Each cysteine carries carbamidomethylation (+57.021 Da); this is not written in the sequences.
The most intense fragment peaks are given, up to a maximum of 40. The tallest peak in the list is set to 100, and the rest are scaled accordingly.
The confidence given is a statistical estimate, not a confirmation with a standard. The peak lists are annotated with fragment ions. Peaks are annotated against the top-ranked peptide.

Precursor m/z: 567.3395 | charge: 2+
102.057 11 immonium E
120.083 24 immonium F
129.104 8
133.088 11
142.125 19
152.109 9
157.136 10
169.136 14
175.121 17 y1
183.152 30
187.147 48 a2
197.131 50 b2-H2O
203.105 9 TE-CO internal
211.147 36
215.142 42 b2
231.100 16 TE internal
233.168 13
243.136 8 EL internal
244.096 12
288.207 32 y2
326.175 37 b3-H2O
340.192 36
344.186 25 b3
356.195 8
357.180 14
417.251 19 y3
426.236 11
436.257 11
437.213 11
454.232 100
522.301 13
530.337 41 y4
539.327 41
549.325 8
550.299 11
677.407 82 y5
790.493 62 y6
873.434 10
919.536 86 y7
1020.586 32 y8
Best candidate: LTELFLELR
Reliability: 0.99
Modifications: none | Formula: C53H88N12O15 | Theoretical neutral mass: 1132.6492 Da | Error: +13.4 ppm | Explained intensity: 60% | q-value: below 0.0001

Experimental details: Proteins were proteolysed with trypsin. Spectra were recorded on Q Exactive HF-X using HCD fragmentation.